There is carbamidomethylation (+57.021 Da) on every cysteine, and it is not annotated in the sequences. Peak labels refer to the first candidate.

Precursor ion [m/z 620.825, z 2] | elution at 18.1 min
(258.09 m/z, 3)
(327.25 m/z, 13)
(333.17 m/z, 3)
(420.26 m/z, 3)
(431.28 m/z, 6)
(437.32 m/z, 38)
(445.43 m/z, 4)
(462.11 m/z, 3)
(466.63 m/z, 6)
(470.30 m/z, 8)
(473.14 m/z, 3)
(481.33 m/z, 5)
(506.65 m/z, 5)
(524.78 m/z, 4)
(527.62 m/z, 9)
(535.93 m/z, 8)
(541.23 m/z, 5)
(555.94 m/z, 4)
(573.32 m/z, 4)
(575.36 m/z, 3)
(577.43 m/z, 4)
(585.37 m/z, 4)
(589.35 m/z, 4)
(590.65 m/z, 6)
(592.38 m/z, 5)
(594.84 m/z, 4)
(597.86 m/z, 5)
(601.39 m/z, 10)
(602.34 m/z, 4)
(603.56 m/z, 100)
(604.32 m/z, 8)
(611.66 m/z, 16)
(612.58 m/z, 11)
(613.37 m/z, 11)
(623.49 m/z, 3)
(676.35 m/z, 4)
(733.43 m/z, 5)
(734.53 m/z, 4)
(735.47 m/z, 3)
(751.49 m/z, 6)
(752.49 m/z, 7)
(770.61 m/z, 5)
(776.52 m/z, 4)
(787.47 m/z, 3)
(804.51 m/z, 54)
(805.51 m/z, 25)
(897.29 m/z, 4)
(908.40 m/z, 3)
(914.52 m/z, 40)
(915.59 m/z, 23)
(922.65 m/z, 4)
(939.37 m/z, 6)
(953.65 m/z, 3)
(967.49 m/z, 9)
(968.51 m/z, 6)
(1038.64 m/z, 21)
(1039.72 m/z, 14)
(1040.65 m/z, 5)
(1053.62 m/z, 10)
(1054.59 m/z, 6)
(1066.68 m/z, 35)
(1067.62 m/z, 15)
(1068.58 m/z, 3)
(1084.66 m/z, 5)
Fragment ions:
437.32: y3
623.49: y5
751.49: y6
914.52: y7
535.93: y8^2
592.38: y9^2
327.25: b3
804.51: b7
967.49: b8
1066.68: b9
420.26: y3-NH3
733.43: y6-H2O
1053.62: y8-NH3
601.39: b5-NH3
787.47: b7-NH3
776.52: a7
1038.64: a9
611.66: precursor-H2O^2
602.34: b5-NH3 13C
805.51: b7 13C
915.59: y7 13C
968.51: b8 13C
1054.59: y8-NH3 13C
1067.62: b9 13C
Candidates, best first:
#1 GIRYQGEYVR, 0.99
Chemical formula: C55H85N17O16 | Monoisotopic mass: 1239.6360 Da | Matched intensity: 55% | Cleavages seen: 8 of 9 | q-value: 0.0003 | Protein: Large ribosomal subunit protein uL6 (rplF, Q99S36) | Residues: 161-170 | Residues whose order the peaks leave open: G6-E7

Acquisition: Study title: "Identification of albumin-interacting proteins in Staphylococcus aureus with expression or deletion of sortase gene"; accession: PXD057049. The sample originates from Staphylococcus aureus. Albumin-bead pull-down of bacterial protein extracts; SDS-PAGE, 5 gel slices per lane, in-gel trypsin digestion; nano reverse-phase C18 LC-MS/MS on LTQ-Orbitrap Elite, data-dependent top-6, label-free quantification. The enzyme used for digestion was trypsin. Instrument: LTQ Orbitrap Elite, CID. Low-resolution MS/MS; allow 0.5 m/z on fragment masses.